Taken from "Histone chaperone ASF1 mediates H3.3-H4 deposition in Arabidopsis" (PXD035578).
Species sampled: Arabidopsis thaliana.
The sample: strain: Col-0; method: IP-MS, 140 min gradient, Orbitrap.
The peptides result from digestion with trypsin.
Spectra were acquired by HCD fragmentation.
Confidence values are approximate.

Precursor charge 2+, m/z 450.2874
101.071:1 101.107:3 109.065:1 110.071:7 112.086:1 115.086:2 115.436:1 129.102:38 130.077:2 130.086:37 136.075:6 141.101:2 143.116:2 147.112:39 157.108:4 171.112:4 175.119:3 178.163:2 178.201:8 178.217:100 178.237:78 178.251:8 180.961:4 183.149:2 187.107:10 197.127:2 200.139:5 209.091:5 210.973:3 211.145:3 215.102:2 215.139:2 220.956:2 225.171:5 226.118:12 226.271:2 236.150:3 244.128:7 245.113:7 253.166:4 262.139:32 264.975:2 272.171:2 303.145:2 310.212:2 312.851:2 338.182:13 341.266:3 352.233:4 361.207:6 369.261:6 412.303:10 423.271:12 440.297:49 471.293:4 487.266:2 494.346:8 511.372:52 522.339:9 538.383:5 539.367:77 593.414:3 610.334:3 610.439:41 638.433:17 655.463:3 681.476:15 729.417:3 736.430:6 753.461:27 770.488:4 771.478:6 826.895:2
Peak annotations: {"147.112": "y1", "262.139": "y2", "361.207": "y3", "369.261": "b3", "440.297": "b4", "539.367": "b5", "638.433": "b6", "753.461": "b7", "129.102": "y1-H2O", "130.086": "y1-NH3", "244.128": "y2-H2O", "245.113": "y2-NH3", "253.166": "b2-NH3", "352.233": "b3-NH3", "423.271": "b4-NH3", "522.339": "b5-NH3", "736.430": "b7-NH3", "341.266": "a3", "412.303": "a4", "511.372": "a5", "610.439": "a6", "101.107": "immonium K", "112.086": "immonium R-NH3"}
Interpretation: RLVAVVDK
Conf.: near certain, 99%
Elemental formula: C40H74N12O11
Error: +0.3 ppm
Bonds covered: 5 of 7
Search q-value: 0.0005
Neutral mass: 898.560 Da
Specificity: one end was not made by the enzyme
Order taken from the database: R1-V3